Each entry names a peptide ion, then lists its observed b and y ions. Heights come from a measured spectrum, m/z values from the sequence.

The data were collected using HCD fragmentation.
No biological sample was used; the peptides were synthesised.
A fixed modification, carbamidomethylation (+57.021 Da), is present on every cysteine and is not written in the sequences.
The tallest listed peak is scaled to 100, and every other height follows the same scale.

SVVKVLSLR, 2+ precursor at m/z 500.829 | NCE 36
(175.119,21) = y1
(187.108,47) = b2
(286.176,5) = b3
(288.203,3) = y2
(358.245,20) = y6++
(375.235,14) = y3
(407.779,6) = y7++
(414.271,2) = b4
(488.319,55) = y4
(513.340,6) = b5
(587.388,100) = y5
(715.482,73) = y6
(814.551,48) = y7

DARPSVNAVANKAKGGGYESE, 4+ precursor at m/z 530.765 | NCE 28
(148.060,100) = y1
(187.071,8) = b2
(235.092,71) = y2
(264.132,3) = b5++
(313.666,4) = b6++
(343.172,8) = b3
(370.688,27) = b7++
(406.206,78) = b8++
(455.741,18) = b9++
(491.259,8) = b10++
(527.257,35) = b5
(605.789,23) = y12++
(626.326,48) = b6
(629.322,42) = b19+++
(645.329,8) = y19+++
(647.847,9) = b13++
(655.323,24) = y13++
(658.333,47) = b20+++
(690.841,22) = y14++
(740.369,33) = b7
(747.863,22) = y15++
(811.406,60) = b8
(878.958,4) = b18++
(910.474,12) = b9

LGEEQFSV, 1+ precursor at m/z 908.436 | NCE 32
(118.086,2) = y1
(171.113,43) = b2
(205.118,29) = y2
(300.155,100) = b3
(352.187,12) = y3
(429.198,95) = b4
(480.245,7) = y4
(557.257,61) = b5
(704.325,29) = b6
(791.357,8) = b7

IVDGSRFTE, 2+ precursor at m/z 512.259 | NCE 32
(148.060,2) = y1
(213.160,12) = b2
(328.187,1) = b3
(552.278,1) = y4
(639.310,3) = y5
(696.331,37) = y6
(811.358,100) = y7
(910.427,25) = y8

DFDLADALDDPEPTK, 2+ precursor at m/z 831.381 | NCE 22
(147.113,9) = y1
(248.160,2) = y2
(263.103,15) = b2
(345.213,45) = y3
(378.130,79) = b3
(491.214,42) = b4
(562.251,49) = b5
(571.309,43) = y5
(586.278,1) = y11++
(642.820,7) = y12++
(677.278,17) = b6
(686.336,21) = y6
(700.333,11) = y13++
(748.315,34) = b7
(801.362,59) = y7
(861.399,30) = b8
(914.447,53) = y8
(976.426,9) = b9
(985.484,40) = y9
(1091.453,11) = b10
(1100.511,100) = y10
(1171.548,84) = y11
(1284.632,15) = y12
(1317.548,14) = b12
(1399.659,18) = y13
(1515.649,3) = b14

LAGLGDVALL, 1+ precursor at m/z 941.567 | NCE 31
(185.128,24) = b2
(242.150,59) = b3
(245.186,16) = y2
(355.234,20) = b4
(412.255,17) = b5
(527.282,74) = b6
(626.351,69) = b7
(697.388,100) = b8
(810.472,24) = b9